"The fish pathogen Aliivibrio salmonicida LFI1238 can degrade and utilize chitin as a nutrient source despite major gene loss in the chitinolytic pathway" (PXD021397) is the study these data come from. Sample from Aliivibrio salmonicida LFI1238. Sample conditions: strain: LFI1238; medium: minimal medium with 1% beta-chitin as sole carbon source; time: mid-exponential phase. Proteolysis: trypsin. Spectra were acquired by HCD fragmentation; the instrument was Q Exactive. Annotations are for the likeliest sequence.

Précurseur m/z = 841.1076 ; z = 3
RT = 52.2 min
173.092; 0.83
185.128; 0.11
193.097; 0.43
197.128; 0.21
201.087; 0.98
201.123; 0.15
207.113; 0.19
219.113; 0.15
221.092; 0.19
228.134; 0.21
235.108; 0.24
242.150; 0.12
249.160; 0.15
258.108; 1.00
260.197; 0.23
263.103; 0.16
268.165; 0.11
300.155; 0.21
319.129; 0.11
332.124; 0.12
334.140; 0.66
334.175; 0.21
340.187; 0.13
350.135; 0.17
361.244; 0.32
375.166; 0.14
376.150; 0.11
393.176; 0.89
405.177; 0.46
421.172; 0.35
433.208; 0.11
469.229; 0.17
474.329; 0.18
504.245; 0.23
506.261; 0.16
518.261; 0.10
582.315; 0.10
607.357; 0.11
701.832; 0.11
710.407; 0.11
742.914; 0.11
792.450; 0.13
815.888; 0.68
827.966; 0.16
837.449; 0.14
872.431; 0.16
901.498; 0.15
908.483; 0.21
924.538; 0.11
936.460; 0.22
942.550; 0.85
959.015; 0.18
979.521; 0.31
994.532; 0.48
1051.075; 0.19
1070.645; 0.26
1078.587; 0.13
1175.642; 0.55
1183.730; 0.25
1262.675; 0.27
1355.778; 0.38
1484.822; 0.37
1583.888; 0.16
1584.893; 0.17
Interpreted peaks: 260.197 y2 +LK; 361.244 y3 +T; 474.329 y4 +I; 942.550 y8; 1070.645 y9 +K; 1183.730 y10 +I; 1355.778 y12 +GD; 1484.822 y13 +E; 742.914 y13^2; 1583.888 y14 +V; 792.450 y14^2; 827.966 y15^2 +A; 901.498 y16^2 +F; 959.015 y17^2 +D; 994.532 y18^2 +A; 1051.075 y19^2 +I; 201.087 b2 +AE; 258.108 b3 +G; 421.172 b4 +Y; 924.538 y8-18; 173.092 a2; 393.176 a4; 185.128 internal IA; 193.097 internal GY-28; 219.113 internal FA; 221.092 internal GY; 235.108 internal DF-28; 263.103 internal DF; 300.155 internal IAD; 332.124 internal EGY-18; 334.140 internal ADF; 334.175 internal GYI; 340.187 internal PEL; 350.135 internal EGY; 405.177 internal ADFA; 433.208 internal DFAV; 469.229 internal PELE; 582.315 internal PELEI; 1584.893 y14 M+1
Interpretation: AEGYIADFAVEGDIKPELEITLK (confidence 99%)
Mods: none
Elemental formula: C115H181N25O38
Calculated monoisotopic mass: 2520.2999 Da
Precursor mass error: +0.4 ppm
Intensity explained: 71%
Bonds covered: 16 of 22
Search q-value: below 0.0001
Organism: Aliivibrio salmonicida
Observed mass: 2520.301 Da
Residues whose order the peaks leave open: A1-E2, G12-D13, P16-E19, L22-K23